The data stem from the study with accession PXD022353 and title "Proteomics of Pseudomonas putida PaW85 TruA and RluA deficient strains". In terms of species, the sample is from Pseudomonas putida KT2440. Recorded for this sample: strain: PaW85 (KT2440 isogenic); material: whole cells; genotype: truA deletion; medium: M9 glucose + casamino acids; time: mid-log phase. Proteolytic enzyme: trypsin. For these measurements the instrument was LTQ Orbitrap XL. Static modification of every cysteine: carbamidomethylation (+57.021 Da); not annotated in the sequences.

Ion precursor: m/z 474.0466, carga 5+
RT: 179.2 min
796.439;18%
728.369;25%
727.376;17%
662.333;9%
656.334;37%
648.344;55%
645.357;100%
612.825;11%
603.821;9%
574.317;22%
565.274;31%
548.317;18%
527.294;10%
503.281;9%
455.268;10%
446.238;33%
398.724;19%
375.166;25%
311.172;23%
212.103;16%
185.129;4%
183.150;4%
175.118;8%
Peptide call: ALADRLAEACAEWLHEQVRK
Reliability: 0.90
Elemental formula: C102H164N32O31S
Calculated mass: 2365.1961 Da
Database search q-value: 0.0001
Protein match: Methionine synthase (metH, Q88KB5)
Protein's organism: Pseudomonas putida
Measured neutral mass: 2365.197 Da
Order not fixed by the main ion series: A1-L2, A3-R5, L6-A9, H15-K20
What each peak is:
796.439;18% [y(6)]
728.369;25% [y(11)^2+]
727.376;17% [?]
662.333;9% [?]
656.334;37% [?]
648.344;55% [y(10)^2+]
645.357;100% [?]
612.825;11% [y(9)^2+]
603.821;9% [y(9)-H2O^2+]
574.317;22% [?]
565.274;31% [?]
548.317;18% [y(8)^2+]
527.294;10% [b(5)]
503.281;9% [?]
455.268;10% [y(7)^2+]
446.238;33% [?]
398.724;19% [y(6)^2+]
375.166;25% [?]
311.172;23% [?]
212.103;16% [?]
185.129;4% [b(2)]
183.150;4% [?]
175.118;8% [?]